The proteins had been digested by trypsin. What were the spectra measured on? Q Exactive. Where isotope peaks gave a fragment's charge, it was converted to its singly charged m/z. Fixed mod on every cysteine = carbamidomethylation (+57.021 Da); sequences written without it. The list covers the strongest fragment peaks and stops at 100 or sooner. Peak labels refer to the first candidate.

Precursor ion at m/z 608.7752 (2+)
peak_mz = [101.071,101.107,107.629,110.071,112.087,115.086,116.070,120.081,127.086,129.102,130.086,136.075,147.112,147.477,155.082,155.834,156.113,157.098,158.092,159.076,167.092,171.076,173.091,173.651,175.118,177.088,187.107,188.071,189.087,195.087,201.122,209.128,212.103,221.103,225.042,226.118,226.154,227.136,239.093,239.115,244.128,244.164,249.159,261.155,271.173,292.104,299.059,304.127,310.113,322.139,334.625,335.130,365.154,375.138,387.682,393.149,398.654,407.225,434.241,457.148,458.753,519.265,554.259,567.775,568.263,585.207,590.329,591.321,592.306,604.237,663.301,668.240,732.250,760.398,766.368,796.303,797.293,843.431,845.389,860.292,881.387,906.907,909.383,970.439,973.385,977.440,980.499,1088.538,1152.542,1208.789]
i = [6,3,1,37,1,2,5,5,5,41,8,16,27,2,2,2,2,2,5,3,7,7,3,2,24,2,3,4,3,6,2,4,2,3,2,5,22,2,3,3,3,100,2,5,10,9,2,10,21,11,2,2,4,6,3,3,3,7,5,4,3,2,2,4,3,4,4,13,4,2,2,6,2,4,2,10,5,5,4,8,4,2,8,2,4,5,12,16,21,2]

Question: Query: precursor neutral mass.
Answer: 1215.536 Da; that is (m/z − 1.00728) times 2.

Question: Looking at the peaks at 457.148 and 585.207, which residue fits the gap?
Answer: Gap 128.059: glutamine (Q), residue mass 128.059.

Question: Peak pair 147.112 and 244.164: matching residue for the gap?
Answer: A residue mass of 97.053, that of proline (P), matches the observed gap of 97.052.

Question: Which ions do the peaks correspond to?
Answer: 147.112 [y1]; 244.164 [y2]; 760.398 [y6]; 310.113 [b3]; 457.148 [b4]; 585.207 [b5]; 860.292 [b7]; 973.385 [b8]; 129.102 [y1-H2O]; 130.086 [y1-NH3]; 226.154 [y2-H2O]; 227.136 [y2-NH3]; 843.431 [y7-CH4SO]; 980.499 [y8-CH4SO]; 292.104 [b3-H2O]; 393.149 [b4-CH4SO]; 668.240 [b6-CH4SO]; 796.303 [b7-CH4SO]; 909.383 [b8-CH4SO]; 101.071 [Imm-Q]; 101.107 [Imm-K]; 110.071 [Imm-H]

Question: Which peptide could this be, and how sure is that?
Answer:
  DGHM[+15.9949]QM[+15.9949]QIPK [secure]

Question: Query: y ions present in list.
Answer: y1, y2 and y6.